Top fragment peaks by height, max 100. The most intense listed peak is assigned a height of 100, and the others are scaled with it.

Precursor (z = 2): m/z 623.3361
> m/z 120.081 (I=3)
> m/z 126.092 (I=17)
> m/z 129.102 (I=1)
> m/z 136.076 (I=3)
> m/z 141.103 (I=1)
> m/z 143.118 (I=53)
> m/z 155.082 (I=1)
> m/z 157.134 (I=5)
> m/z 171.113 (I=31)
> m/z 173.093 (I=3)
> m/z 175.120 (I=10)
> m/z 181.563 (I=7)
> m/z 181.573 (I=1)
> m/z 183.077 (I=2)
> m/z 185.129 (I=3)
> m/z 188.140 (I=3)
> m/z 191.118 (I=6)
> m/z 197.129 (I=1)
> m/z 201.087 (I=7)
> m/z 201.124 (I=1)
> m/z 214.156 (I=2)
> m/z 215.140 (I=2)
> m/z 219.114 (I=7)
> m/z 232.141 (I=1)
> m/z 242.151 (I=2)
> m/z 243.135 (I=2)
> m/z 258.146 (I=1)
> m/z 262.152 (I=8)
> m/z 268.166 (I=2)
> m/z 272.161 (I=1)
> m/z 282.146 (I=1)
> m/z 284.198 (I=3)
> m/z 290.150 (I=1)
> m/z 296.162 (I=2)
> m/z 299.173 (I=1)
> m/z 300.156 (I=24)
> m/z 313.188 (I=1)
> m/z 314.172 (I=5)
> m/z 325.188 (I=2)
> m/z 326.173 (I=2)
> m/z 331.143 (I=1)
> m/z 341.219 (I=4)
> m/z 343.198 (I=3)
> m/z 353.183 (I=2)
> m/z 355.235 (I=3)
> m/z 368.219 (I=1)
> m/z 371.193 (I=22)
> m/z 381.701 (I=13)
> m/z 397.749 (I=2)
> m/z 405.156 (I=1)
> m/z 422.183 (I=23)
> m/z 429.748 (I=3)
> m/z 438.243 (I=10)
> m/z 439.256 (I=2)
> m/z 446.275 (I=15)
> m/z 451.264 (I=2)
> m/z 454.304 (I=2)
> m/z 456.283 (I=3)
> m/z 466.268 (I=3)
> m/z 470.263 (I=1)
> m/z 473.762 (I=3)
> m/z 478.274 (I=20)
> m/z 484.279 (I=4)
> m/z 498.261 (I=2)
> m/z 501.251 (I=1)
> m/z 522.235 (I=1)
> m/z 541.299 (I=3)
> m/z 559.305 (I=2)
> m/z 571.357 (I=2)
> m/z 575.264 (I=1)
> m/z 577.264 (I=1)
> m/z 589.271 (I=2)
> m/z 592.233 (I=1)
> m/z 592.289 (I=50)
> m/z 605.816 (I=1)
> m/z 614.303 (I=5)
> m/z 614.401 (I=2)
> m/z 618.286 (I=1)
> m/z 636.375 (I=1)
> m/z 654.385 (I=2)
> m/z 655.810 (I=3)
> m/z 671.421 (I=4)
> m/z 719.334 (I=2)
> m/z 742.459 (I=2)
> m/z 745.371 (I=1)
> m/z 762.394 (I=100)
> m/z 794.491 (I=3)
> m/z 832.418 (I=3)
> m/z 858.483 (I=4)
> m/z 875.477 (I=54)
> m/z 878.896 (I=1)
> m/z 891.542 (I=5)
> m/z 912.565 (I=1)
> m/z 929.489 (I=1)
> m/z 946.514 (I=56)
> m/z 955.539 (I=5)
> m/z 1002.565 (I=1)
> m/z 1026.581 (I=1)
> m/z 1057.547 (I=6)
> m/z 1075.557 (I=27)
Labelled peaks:
- 175.12: y1 +R
- 262.15: y2 +S
- 422.18: y3 +C(cam)
- 592.29: y4 +K(ac)
- 762.39: y5 +K(ac)
- 381.70: y5 2+
- 875.48: y6 +I
- 438.24: y6 2+
- 946.51: y7 +A
- 473.76: y7 2+
- 1075.56: y8 +E
- 171.11: b2 +GL
- 300.16: b3 +E
- 371.19: b4 +A
- 484.28: b5 +I
- 654.39: b6 +K(ac)
- 405.16: y3-NH3
- 575.26: y4-NH3
- 745.37: y5-NH3
- 929.49: y7-NH3
- 1057.55: y8-H2O
- 282.15: b3-H2O
- 353.18: b4-H2O
- 466.27: b5-H2O
- 636.38: b6-H2O
- 143.12: a2
- 272.16: a3
- 343.20: a4
- 456.28: a5
- 157.13: int. AI-CO
- 173.09: int. EA-CO
- 183.08: int. EA-H2O
- 185.13: int. AI
- 201.09: int. EA
- 215.14: int. LE-CO
- 243.14: int. LE
- 284.20: int. IK(ac)
- 296.16: int. LEA-H2O
- 314.17: int. LEA
- 331.14: int. K(ac)C(cam)
- 341.22: int. K(ac)K(ac)
- 355.24: int. AIK(ac)
- 454.30: int. IK(ac)K(ac)
- 501.25: int. K(ac)K(ac)C(cam)
- 126.09: K(ac)-NH3 immonium
Ranking:
  GLEAIK(ac)K(ac)C(cam)SR: fairly high, 90%
Formula: C52H92N16O17S
Monoisotopic mass: 1244.6547 Da
Precursor mass error: +2.4 ppm
Protein's organism: Saccharomyces cerevisiae
Neutral mass: 1244.658 Da

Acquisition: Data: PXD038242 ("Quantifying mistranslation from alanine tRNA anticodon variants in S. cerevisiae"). The material is from Saccharomyces cerevisiae. Conditions of this sample: material: cells; medium: medium lacking leucine and uracil. The peptides come from proteins digested with trypsin. Mass spectrometer Orbitrap Eclipse, fragmentation HCD.